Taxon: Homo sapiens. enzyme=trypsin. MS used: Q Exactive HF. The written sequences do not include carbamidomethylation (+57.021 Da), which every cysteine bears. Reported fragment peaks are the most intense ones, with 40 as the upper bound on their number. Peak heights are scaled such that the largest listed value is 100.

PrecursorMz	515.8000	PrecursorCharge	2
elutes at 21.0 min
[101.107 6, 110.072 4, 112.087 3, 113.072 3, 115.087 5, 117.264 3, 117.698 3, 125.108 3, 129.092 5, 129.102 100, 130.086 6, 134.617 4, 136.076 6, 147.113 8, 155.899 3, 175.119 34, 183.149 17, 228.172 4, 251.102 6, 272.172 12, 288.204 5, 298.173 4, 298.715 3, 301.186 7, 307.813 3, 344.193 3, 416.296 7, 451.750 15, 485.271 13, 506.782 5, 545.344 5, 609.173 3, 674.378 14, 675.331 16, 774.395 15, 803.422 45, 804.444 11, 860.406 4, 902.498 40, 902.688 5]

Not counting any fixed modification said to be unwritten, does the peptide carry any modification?
No, none to report.

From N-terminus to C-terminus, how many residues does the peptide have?
8 residues long.

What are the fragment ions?
147.113	y1
416.296	y3
545.344	y4
674.378	y5
803.422	y6
902.498	y7
451.750	y7²⁺
228.172	b2
129.102	y1-H2O
130.086	y1-NH3
101.107	a1
112.087	imm R-NH3

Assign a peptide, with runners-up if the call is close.
KVEEELRK 99%

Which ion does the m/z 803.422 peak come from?
That's y6 at m/z 803.422, in other words the last 6 residues (EEELRK), charge 1+.